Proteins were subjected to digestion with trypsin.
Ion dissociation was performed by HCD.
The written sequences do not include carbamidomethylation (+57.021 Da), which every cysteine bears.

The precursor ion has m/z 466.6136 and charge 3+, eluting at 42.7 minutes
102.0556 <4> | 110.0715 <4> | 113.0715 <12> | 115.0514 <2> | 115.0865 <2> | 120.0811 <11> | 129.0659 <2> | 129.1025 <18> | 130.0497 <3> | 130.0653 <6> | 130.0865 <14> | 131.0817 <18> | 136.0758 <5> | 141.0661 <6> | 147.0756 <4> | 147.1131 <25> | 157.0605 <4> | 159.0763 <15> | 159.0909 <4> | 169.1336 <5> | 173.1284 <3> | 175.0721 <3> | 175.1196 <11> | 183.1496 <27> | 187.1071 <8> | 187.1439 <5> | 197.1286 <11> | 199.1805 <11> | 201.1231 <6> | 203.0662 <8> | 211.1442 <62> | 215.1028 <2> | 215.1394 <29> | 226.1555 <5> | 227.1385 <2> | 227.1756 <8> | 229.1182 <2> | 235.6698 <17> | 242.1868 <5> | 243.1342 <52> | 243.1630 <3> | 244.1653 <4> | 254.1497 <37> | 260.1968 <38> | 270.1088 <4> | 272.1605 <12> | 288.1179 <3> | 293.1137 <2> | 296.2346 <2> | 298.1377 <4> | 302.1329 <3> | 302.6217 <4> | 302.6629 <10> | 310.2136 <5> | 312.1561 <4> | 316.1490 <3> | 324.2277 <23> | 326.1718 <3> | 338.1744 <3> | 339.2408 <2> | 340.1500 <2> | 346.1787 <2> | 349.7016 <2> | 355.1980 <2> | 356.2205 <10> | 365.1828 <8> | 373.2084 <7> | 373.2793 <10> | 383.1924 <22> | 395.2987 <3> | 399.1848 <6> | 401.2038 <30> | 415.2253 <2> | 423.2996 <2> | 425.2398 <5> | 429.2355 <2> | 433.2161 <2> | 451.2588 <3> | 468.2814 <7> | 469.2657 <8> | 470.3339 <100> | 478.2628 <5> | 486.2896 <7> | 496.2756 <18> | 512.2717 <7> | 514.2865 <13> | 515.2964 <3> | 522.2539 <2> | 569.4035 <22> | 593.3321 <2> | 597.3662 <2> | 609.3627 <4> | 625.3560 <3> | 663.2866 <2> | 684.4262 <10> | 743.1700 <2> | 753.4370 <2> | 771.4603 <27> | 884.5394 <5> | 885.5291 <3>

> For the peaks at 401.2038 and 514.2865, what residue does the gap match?
Spacing 113.0827 -> leucine or isoleucine (L/I), residue mass 113.0841.

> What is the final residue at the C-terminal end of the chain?
Lysine [K].

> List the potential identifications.
  GTIEILSDVPLIK (very high, 99%)

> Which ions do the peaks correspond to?
147.1131 is y1; 260.1968 is y2; 373.2793 is y3; 187.1439 is y3^2; 470.3339 is y4; 235.6698 is y4^2; 569.4035 is y5; 684.4262 is y6; 771.4603 is y7; 884.5394 is y8; 159.0763 is b2; 272.1605 is b3; 401.2038 is b4; 514.2865 is b5; 129.1025 is y1-H2O; 130.0865 is y1-NH3; 242.1868 is y2-H2O; 141.0661 is b2-H2O; 254.1497 is b3-H2O; 383.1924 is b4-H2O; 496.2756 is b5-H2O; 609.3627 is b6-H2O; 131.0817 is a2; 244.1653 is a3; 373.2084 is a4; 486.2896 is a5; 169.1336 is VP-CO internal; 173.1284 is LS-CO internal; 175.0721 is SD-CO internal; 183.1496 is PL-CO internal; 187.1071 is DV-CO internal; 197.1286 is VP internal; 199.1805 is IL-CO internal; 201.1231 is LS internal; 203.0662 is SD internal; 211.1442 is PL internal; 215.1028 is DV internal; 215.1394 is TI internal; 227.1756 is IL internal; 243.1342 is IE internal; 298.1377 is LSD-H2O internal; 302.1329 is SDV internal; 310.2136 is VPL internal; 312.1561 is DVP internal; 316.1490 is LSD internal; 324.2277 is PLI internal; 356.2205 is IEI internal; 399.1848 is SDVP internal; 423.2996 is VPLI internal; 425.2398 is DVPL internal; 429.2355 is ILSD internal; 102.0556 is imm. E

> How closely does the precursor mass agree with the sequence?
The theoretical m/z is 466.6132, which gives an error of +0.9 ppm.

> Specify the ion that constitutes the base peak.
m/z 470.3339 corresponds to y4, i.e. the last 4 residues (PLIK), charge 1+.

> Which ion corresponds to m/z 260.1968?
Identity of m/z 260.1968: y2 - the last 2 residues (IK), charge 1+.